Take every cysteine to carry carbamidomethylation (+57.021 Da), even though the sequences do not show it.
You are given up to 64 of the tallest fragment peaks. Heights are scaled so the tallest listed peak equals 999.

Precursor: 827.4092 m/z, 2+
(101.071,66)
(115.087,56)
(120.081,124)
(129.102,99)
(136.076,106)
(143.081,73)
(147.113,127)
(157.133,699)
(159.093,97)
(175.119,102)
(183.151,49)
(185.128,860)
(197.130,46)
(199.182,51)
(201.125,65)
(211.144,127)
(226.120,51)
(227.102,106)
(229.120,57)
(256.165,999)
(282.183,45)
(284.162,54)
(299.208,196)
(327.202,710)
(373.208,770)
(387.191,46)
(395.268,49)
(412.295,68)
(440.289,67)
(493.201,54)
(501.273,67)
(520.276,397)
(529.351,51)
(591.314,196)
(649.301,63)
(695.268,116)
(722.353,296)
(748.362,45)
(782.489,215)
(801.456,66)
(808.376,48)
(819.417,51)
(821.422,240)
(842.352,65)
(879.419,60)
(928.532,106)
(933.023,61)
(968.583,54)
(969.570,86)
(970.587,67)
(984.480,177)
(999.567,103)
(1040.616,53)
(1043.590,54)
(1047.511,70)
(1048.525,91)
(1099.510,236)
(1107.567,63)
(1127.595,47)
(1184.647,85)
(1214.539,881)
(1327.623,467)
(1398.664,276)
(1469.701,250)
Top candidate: ALAAIDDYVMAFPEK
Confidence: 99%
Mods: none
Chemical formula: C76H116N16O23S
Calculated monoisotopic mass: 1652.8120 Da
Error: -4.9 ppm
Intensity explained: 77%
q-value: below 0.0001
Observed mass: 1652.804 Da
Assignments:
- 115.087: int(AA-CO)
- 120.081: Imm-F
- 129.102: y1-H2O
- 136.076: Imm-Y
- 143.081: int(AA)
- 147.113: y1
- 157.133: a2
- 185.128: b2
- 201.125: int(ID-CO)
- 227.102: int(PE)
- 229.120: int(ID)
- 256.165: b3
- 299.208: a4
- 327.202: b4
- 373.208: y3
- 412.295: a5
- 440.289: b5
- 520.276: y4
- 591.314: y5
- 722.353: y6
- 821.422: y7
- 984.480: y8
- 1099.510: y9
- 1214.539: y10
- 1327.623: y11
- 1398.664: y12
- 1469.701: y13

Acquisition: Enzyme: trypsin. Instrument and fragmentation method: Orbitrap Exploris 480, HCD.